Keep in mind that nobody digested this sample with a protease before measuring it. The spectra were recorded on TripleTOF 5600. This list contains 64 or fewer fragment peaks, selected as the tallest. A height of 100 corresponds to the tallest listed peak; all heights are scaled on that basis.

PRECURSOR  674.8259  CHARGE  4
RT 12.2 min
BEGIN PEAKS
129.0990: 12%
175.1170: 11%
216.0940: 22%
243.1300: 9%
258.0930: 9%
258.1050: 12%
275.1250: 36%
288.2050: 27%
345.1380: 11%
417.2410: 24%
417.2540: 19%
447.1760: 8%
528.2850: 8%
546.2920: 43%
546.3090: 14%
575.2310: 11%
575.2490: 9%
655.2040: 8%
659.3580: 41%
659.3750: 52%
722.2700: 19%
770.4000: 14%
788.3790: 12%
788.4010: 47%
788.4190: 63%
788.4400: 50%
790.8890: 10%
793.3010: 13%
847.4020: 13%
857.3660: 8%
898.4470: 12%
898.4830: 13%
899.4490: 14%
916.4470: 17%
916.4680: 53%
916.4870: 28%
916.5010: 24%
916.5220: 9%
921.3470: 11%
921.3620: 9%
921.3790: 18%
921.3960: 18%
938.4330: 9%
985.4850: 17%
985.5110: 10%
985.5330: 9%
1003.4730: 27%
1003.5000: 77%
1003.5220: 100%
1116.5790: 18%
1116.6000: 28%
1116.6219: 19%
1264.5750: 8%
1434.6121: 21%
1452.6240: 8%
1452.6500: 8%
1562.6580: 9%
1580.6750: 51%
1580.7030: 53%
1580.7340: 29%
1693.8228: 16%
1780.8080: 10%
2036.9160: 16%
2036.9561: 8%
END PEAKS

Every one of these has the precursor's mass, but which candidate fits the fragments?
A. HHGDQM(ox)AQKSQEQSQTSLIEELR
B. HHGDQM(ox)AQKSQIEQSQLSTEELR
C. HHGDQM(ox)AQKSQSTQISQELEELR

The answer is HHGDQM(ox)AQKSQSTQISQELEELR, option C. b and y ions matched in the spectrum: 12 for A, 11 for B and 21 for C.

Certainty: 99%
What each peak is:
175.1170 y1
216.0940 int. SQ
243.1300 int. EL
258.1050 int. QE
275.1250 b2
288.2050 y2
345.1380 int. SQE
417.2410 y3
447.1760 b4
528.2850 y4-H2O
546.2920 y4
575.2310 b5
659.3750 y5
722.2700 b6
770.4000 y6-H2O
788.4190 y6
793.3010 b7
847.4020 b15++
857.3660 b8-CH4SO
898.4470 y7-H2O
899.4490 y7-NH3
916.4680 y7
921.3620 b8
985.4850 y8-H2O
1003.5000 y8
1116.5790 y19-H2O++
1116.6000 y9
1264.5750 b11
1434.6121 b13-H2O
1452.6240 b13
1562.6580 b14-H2O
1580.6750 b14
1693.8228 b15
1780.8080 b16